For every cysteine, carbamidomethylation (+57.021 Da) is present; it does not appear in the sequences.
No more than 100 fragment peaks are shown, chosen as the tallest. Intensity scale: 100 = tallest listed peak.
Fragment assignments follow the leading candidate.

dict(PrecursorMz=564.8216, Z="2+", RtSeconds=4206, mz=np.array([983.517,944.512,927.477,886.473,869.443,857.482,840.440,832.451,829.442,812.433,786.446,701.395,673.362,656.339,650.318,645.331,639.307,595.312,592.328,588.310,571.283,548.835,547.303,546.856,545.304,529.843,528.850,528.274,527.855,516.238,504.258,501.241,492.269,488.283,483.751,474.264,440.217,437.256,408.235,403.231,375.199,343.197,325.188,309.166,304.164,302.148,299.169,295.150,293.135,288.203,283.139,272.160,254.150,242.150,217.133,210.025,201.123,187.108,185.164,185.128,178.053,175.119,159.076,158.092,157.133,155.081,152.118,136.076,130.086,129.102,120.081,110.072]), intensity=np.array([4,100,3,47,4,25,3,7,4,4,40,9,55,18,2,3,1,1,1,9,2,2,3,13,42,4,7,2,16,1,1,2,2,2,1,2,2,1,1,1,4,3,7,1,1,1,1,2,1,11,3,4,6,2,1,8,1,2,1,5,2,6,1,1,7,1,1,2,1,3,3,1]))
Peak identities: 175.12: y1+ +R, 304.16: y2+ +E, 375.20: y3+ +A, 488.28: y4+ +L, 545.30: y5+ +G, 673.36: y6+ +Q, 786.45: y7+ +I, 857.48: y8+ +A, 944.51: y9+ +S, 185.13: b2+ +AL, 272.16: b3+ +S, 343.20: b4+ +A, 158.09: y1-NH3+, 528.27: y5-NH3+, 656.34: y6-NH3+, 254.15: b3-H2O+, 325.19: b4-H2O+, 157.13: a2+, 159.08: SA internal, 201.12: LS internal, 242.15: IQ internal, 299.17: IQG internal
Proposed peptide: ALSAIQGLAER
Estimated confidence: 0.99
Mods: none
Precursor error: -1.1 ppm
Bond coverage: 9 of 10
Probable co-eluting peptide: FPGQLNADLR/2 at m/z 565.80, with 288.20: y2+, 302.15: b3+, 403.23: y3+, 474.26: y4+, 588.31: y5+, 701.40: y6+, 886.47: y8+

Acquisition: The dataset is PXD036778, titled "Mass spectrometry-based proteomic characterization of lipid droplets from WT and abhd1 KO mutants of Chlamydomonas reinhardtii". Sampled organism(s): Chlamydomonas reinhardtii. Lipid droplets isolated by sucrose gradient flotation from French-press lysed N-starved cells, detergent and salt washed, trypsin digested, nanoLC-MS/MS on Q Exactive HF, label-free. Sample details: material: isolated lipid droplets; treatment: nitrogen starvation; genotype: abhd1-1 knockout. The protein sample was treated with trypsin for digestion. The spectra were recorded on Q Exactive HF.